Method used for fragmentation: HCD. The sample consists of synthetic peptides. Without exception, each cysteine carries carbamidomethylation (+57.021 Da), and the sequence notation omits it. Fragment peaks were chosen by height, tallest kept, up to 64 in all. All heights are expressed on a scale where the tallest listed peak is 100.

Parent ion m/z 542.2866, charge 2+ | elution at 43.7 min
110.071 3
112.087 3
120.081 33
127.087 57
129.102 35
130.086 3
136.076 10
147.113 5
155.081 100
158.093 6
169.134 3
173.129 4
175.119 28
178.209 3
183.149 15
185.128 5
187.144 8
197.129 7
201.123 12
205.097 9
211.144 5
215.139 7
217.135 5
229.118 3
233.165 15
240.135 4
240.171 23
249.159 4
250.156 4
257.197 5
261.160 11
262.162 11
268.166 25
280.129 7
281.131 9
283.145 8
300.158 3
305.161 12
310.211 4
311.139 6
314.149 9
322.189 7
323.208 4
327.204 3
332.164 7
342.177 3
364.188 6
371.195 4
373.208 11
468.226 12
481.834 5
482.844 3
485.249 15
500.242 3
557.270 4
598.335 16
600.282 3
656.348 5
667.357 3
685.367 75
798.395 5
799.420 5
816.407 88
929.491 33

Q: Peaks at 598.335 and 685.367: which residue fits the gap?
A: A residue mass of 87.032, that of serine (S), matches the observed gap of 87.032.

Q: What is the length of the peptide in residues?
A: 9 residues in total.

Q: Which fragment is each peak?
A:
112.087: immonium R-NH3
120.081: immonium F
127.087: a2
136.076: immonium Y
155.081: b2
158.093: y1-NH3
173.129: int(SI-CO)
175.119: y1
183.149: int(PI-CO)
201.123: int(SI)
211.144: int(PI)
240.171: a3
250.156: b3-H2O
268.166: b3
283.145: int(YF-CO)
305.161: y2-NH3
311.139: int(YF)
322.189: y2
332.164: int(IMS)
364.188: int(SIY)
468.226: b5-H2O
485.249: y3
598.335: y4
667.357: y5-H2O
685.367: y5
798.395: y6-H2O
816.407: y6
929.491: y7

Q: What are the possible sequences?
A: GPIMSIYFR, secure, 99%